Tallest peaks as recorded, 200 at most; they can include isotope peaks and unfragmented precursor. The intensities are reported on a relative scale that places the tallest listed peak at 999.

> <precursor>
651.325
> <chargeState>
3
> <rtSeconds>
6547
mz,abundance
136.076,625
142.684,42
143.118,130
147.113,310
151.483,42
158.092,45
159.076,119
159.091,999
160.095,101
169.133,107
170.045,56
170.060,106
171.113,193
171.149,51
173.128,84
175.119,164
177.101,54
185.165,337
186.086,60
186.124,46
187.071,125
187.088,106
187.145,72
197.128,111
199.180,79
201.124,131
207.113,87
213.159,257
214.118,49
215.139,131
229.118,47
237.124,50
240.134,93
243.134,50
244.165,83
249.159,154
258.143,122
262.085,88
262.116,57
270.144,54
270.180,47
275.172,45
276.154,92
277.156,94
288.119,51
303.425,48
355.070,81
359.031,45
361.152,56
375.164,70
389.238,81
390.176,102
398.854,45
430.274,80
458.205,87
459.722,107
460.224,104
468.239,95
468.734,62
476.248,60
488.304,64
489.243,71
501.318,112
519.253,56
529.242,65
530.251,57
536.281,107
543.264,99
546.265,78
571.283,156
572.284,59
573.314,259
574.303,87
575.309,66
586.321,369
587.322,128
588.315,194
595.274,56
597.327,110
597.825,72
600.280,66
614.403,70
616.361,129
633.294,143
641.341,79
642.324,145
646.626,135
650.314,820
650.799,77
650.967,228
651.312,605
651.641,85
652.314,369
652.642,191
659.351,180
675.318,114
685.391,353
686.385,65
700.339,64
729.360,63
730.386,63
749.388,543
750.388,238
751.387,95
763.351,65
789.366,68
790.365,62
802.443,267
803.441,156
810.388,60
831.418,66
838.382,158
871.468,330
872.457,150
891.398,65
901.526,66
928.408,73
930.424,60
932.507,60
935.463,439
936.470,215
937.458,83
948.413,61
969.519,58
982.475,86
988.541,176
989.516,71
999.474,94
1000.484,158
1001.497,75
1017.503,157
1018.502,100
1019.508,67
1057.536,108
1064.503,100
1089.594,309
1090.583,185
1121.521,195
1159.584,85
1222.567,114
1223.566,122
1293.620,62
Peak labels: 147.113 y1 +K, 276.154 y2 +E, 389.238 y3 +I, 536.281 y4 +M[Oxidation], 749.388 y6 +VN, 935.463 y7 +W, 468.239 y7^2, 1064.503 y8 +E, 1121.521 y9 +G, 1222.567 y10 +T, 1293.620 y11 +A, 171.113 b2 +IG, 270.180 b3 +V, 588.315 b6 +GFN, 659.351 b7 +A, 730.386 b8 +A, 1017.503 b11 +TGE, 258.143 y2-18, 519.253 y4-17, 586.321 y5-64, 633.294 y5-17, 685.391 y6-64, 871.468 y7-64, 459.722 y7-17^2, 1057.536 y9-64, 571.283 b6-17, 641.341 b7-18, 642.324 b7-17, 999.474 b11-18, 1000.484 b11-17, 143.118 a2, 214.118 internal-GVG, 288.119 internal-TGE, 361.152 internal-VNM[Oxidation], 390.176 internal-GFNA, 529.242 internal-EWVN, 159.091 imm. W, 160.095 imm. W 13C, 460.224 y7-17^2 13C, 572.284 b6-17 13C, 587.322 y5-64 13C, 750.388 y6 13C, 751.387 y6 13C2, 936.470 y7 13C, 1018.502 b11 13C, 1019.508 b11 13C2, 1223.566 y10 13C
Peptide matches:
1. IGVGFNAATGEWVNM[Oxidation]IEK | 99%
Elemental formula: C87H134N22O27S; Explained intensity: 41%; Backbone bonds with an ion: 13 of 17; From protein: Chaperonin GroEL (groEL, A0ABM5LTA9); Location: 471-488

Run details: Origin (species): Bacillus atrophaeus ATCC 9372. Experimental condition: strain: ATCC 9372; material: spores; extract: SDS-PAGE single band, trypsin digest. Digested with trypsin. Instrument of acquisition: Q Exactive HF.